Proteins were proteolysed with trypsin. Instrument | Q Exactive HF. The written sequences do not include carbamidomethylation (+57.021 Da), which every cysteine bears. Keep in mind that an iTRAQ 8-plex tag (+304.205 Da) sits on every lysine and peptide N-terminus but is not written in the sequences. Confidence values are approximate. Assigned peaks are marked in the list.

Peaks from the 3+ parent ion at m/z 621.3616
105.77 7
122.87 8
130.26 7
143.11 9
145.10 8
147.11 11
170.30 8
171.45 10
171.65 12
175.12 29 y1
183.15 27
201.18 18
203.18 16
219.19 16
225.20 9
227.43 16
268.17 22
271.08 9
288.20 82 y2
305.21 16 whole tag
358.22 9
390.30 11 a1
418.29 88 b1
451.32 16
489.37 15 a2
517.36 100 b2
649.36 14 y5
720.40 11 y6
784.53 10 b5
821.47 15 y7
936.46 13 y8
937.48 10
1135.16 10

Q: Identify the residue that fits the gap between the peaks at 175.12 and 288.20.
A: Taking the difference yields 113.08, in agreement with leucine or isoleucine (L/I), residue mass 113.08.

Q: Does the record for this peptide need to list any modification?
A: No.

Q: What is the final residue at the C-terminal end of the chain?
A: R = arginine.

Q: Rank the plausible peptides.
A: {"LVPLGAADTAVFDIR": "almost certain"}

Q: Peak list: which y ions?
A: y1, y2, y5, y6, y7 and y8.

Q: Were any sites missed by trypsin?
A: It has none.

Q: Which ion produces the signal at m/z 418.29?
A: For m/z 418.29, the assignment is b1: the first residue (L), charge 1+.

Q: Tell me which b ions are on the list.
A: b1, b2 and b5.